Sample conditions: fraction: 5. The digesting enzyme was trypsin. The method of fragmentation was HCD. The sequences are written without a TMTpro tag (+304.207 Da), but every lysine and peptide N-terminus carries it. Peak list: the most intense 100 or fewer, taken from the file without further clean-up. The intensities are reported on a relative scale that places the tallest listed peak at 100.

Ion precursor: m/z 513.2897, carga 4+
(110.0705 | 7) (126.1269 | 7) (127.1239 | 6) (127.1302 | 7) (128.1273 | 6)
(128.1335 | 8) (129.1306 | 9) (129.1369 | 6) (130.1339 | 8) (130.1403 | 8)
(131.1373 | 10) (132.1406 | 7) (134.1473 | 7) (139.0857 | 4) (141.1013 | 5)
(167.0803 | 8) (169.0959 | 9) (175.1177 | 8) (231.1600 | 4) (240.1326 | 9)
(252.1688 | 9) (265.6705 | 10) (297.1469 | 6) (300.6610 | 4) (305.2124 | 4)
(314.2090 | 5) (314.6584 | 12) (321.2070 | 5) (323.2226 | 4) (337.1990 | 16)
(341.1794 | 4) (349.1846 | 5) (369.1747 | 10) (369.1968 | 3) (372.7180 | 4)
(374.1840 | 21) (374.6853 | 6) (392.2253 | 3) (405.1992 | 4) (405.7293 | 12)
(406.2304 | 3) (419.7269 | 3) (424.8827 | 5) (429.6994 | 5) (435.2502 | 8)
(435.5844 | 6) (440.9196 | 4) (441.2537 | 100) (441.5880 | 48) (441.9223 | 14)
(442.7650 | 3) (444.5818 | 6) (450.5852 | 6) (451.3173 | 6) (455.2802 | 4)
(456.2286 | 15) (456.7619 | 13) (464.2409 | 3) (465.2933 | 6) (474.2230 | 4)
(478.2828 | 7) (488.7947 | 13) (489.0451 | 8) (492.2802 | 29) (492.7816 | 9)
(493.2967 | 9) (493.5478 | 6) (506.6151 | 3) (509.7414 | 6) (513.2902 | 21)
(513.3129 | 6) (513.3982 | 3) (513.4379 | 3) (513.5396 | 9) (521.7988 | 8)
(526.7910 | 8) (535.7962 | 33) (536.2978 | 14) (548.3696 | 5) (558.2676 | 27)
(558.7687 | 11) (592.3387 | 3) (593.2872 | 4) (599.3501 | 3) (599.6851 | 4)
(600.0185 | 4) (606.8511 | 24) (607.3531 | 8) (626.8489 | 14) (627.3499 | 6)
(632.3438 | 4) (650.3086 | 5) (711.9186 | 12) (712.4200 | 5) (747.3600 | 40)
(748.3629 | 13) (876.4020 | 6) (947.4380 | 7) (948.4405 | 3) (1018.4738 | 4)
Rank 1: RS(ph)PLPGEPQRPK
Match confidence: 0.40
Neutral mass: 2049.130 Da
Fragment ions: 451.3173 is y1+ +K; 548.3696 is y2+ +P; 465.2933 is y5++ +PQR; 606.8511 is y8++ +PGE; 711.9186 is y10++ +PL; 231.1600 is b1++ +R; 314.6584 is b2++ +S(ph); 419.7269 is b4++ +PL; 265.6705 is b2-H3PO4++; 488.7947 is prec-H3PO4++++; 513.2902 is prec++++; 305.2124 is intact tag; 126.1269 is reporter ion; 127.1239 is reporter ion; 127.1302 is reporter ion; 128.1273 is reporter ion; 128.1335 is reporter ion; 129.1306 is reporter ion; 129.1369 is reporter ion; 130.1339 is reporter ion; 130.1403 is reporter ion; 131.1373 is reporter ion; 132.1406 is reporter ion; 134.1473 is reporter ion; 489.0451 is prec-H3PO4++++ isotope; 607.3531 is y8++ isotope; 712.4200 is y10++ isotope